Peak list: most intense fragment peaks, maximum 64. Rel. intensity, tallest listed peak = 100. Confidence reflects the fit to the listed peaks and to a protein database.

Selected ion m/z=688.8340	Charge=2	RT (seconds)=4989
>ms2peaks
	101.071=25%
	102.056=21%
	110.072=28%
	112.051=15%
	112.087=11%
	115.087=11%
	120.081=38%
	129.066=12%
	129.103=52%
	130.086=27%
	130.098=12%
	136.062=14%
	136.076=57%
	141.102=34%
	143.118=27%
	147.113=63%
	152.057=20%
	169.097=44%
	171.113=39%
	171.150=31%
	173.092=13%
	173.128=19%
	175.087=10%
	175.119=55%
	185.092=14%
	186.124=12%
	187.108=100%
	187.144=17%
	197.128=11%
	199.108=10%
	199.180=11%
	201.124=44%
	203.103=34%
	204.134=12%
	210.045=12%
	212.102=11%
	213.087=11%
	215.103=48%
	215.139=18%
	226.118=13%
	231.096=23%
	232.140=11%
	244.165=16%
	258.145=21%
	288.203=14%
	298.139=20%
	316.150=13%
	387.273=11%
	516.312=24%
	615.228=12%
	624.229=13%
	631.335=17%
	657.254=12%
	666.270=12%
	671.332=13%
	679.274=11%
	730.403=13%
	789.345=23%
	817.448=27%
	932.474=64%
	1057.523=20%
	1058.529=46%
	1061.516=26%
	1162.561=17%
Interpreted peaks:
187.108  a2
932.474  y8
175.119  y1
215.103  b2
817.448  y7
1061.516  y9
516.312  y4
102.056  imm(E)
298.139  b3-18
1162.561  y10
631.335  y5
288.203  y2
730.403  y6
316.150  b3
112.087  imm(R-17)
387.273  y3
Candidate sequences: {"DVTEN[Deamidated]SVDEVIR": "99%"}
Formula: C56H93N15O25
Calculated mass: 1375.6467 Da
Mass error: +4.9 ppm
Explained intensity: 31%
Neutral mass: 1375.653 Da
Residues whose order the peaks leave open: D1-V2

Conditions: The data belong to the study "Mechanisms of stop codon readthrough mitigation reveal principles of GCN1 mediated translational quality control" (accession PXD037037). Species in the dataset: Caenorhabditis elegans and Homo sapiens. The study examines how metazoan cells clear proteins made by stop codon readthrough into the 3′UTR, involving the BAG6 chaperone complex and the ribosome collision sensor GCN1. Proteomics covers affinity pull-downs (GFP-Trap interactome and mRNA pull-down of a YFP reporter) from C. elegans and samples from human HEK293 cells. The protein sample was treated with trypsin for digestion. The peptide ions were fragmented by HCD; the mass spectrometer was Q Exactive HF.